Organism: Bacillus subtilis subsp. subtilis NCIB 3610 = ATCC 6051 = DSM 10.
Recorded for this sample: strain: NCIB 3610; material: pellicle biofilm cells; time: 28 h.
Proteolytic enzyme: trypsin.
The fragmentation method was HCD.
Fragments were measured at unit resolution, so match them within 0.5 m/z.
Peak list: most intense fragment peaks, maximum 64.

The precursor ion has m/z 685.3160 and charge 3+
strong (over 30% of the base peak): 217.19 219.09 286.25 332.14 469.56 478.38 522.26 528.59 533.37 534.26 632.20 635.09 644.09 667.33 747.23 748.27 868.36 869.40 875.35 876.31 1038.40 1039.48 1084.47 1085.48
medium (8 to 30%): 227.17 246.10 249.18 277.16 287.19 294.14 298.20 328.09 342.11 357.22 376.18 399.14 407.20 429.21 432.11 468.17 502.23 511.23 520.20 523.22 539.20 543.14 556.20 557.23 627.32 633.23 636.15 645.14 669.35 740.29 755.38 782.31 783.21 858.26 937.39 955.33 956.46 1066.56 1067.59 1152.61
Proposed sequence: ADETYTSPEDYFLDIFK [90%]
Monoisotopic mass: 2052.9204 Da
Error: +2.8 ppm
Matched intensity: 11%
From protein: H2HPP isomerase (bacB, P39639)
Protein's organism: Bacillus subtilis
Neutral mass: 2052.926 Da
Residues whose order the peaks leave open: A1-S7, P8-Y11, F16-K17
Fragment assignments:
644.09 → y10^2
635.09 → y5
522.26 → y4
782.31 → y6
294.14 → y2
399.14 → b4-H2O
407.20 → y3